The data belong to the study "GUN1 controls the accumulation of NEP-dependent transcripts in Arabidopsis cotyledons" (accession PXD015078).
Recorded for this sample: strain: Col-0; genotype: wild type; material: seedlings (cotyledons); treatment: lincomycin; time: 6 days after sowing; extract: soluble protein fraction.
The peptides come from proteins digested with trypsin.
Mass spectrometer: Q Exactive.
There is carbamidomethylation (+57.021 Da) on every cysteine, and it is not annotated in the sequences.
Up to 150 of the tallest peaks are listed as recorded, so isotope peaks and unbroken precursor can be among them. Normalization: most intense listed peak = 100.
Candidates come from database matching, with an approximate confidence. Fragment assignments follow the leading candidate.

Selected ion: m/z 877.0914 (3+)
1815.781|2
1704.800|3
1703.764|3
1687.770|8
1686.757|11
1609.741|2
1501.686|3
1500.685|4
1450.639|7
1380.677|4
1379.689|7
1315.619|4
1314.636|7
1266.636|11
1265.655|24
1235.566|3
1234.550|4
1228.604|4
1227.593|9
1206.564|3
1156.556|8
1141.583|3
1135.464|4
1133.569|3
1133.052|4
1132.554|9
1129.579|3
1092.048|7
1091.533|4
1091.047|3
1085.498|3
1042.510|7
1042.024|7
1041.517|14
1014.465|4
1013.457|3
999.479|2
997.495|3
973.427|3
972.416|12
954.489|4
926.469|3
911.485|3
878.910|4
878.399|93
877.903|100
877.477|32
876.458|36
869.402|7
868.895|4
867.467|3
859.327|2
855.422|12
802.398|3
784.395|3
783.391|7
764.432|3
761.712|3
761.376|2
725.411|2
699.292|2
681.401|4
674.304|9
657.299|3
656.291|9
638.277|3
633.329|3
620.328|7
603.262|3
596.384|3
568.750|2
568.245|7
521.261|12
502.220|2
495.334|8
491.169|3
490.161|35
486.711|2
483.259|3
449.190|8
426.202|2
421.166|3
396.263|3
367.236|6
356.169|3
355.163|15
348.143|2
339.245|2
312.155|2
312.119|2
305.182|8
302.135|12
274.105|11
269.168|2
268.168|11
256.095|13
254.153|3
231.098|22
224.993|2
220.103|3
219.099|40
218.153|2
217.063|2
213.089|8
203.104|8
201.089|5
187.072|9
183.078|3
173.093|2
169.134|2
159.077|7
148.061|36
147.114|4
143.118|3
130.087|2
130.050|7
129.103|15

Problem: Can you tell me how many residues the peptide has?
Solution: Peptide length = 27 residues.

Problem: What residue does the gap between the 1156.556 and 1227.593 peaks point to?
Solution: Delta = 71.037; match: alanine (A) (residue mass 71.037).

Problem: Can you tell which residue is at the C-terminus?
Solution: The residue is glutamate (E).

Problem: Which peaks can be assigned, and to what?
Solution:
| m/z | ion |
|---|---|
| 148.061 | y1 +E |
| 219.099 | y2 +A |
| 348.143 | y3 +E |
| 449.190 | y4 +T |
| 1129.579 | y11 |
| 187.072 | b2 +DA |
| 274.105 | b3 +S |
| 502.220 | b5 +VE |
| 603.262 | b6 +T |
| 674.304 | b7 +A |
| 802.398 | b8 +K |
| 1014.465 | b10 +PD |
| 1156.556 | b12 +AA |
| 1227.593 | b13 +A |
| 1314.636 | b14 +S |
| 1500.685 | b16 +GE |
| 1686.757 | b18 +GE |
| 1041.517 | b22++ |
| 1091.047 | b23++ +V |
| 1141.583 | b24++ +T |
| 130.050 | y1-H2O |
| 201.089 | y2-H2O |
| 256.095 | b3-H2O |
| 355.163 | b4-H2O |
| 656.291 | b7-H2O |
| 1132.554 | b24-H2O++ |
| 159.077 | a2 |
| 173.093 | int TA |
| 203.104 | int ET-CO |
| 213.089 | int PD |
| 231.098 | int ET |
| 268.168 | int PVA |
| 302.135 | int ETA |
| 367.236 | int PVAV |
| 396.263 | int KPVA |
| 426.202 | int PDAAA |
| 220.103 | y2 isotope |
| 356.169 | b4-H2O isotope |
| 657.299 | b7-H2O isotope |
| 1042.024 | b22++ isotope |
| 1133.052 | b24-H2O++ isotope |
| 1228.604 | b13 isotope |
| 1501.686 | b16 isotope |
| 1687.770 | b18 isotope |

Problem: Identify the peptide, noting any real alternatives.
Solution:
1) DASVETAKPDAAASGEGEKPVAVTEAE 0.99

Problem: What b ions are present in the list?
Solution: b2, b3, b5, b6, b7, b8, b10, b12, b13, b14, b16, b18, b22, b23 and b24.

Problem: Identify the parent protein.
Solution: Clathrin light chain 1 (At2g20760, Q9SKU1), residues 307 to 333 (other genes whose proteins hold it: 1).

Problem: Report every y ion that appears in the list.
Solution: y1, y2, y3, y4 and y11.